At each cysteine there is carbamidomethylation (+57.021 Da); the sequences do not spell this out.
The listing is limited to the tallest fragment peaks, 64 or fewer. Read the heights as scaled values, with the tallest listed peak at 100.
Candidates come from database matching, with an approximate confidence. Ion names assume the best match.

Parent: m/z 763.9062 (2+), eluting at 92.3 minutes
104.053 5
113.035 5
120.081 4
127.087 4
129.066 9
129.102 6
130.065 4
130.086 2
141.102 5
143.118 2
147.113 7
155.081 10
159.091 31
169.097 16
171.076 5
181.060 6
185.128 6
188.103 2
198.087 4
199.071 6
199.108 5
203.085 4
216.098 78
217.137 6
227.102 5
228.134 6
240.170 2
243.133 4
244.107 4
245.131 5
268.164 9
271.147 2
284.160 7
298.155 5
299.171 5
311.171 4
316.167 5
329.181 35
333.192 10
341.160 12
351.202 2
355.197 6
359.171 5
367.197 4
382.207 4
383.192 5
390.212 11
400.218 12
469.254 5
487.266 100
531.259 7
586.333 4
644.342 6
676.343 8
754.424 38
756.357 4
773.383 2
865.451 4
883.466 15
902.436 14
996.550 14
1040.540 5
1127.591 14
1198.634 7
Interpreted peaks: 147.11 [y1] | 333.19 [y2] | 390.21 [y3] | 487.27 [y4] | 586.33 [y5] | 754.42 [y7] | 883.47 [y8] | 996.55 [y9] | 1127.59 [y10] | 1198.63 [y11] | 216.10 [b2] | 329.18 [b3] | 400.22 [b4] | 531.26 [b5] | 644.34 [b6] | 773.38 [b7] | 1040.54 [b10] | 129.10 [y1-H2O] | 130.09 [y1-NH3] | 316.17 [y2-NH3] | 469.25 [y4-H2O] | 865.45 [y8-H2O] | 198.09 [b2-H2O] | 199.07 [b2-NH3] | 311.17 [b3-H2O] | 382.21 [b4-H2O] | 383.19 [b4-NH3] | 756.36 [b7-NH3] | 188.10 [a2] | 127.09 [internal PG-CO] | 141.10 [internal PA-CO] | 155.08 [internal PG] | 169.10 [internal PA] | 185.13 [internal LA] | 199.11 [internal EP-CO] | 203.09 [internal AM] | 217.14 [internal ML-CO] | 227.10 [internal EP] | 228.13 [internal NL] | 243.13 [internal LE] | 244.11 [internal GW] | 245.13 [internal ML] | 268.16 [internal PAV] | 299.17 [internal NLA] | 341.16 [internal PGW] | 104.05 [immonium M] | 159.09 [immonium W]
Best match: TNLAMLEPAVPGWK, 99%
Modified residues: none | Matched intensity: 86% | Backbone bonds with an ion: 11 of 13 | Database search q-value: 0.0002 | Source protein: Phosphoenolpyruvate carboxykinase [GTP] (bma-pck-1, A0A0J9XT10) | Species: Brugia malayi | Precursor neutral mass: 1525.798 Da | Residues whose order the peaks leave open: T1-N2, P8-A9

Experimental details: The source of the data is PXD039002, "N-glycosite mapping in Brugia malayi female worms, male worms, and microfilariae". Organism of origin: Brugia malayi. Experimental condition: material: whole worms; time: adult female; treatment: PNGase F deglycosylation in 18O water; extract: total tryptic peptides (no enrichment). Proteins were digested with trypsin. Note that the data were acquired on Q Exactive with HCD fragmentation.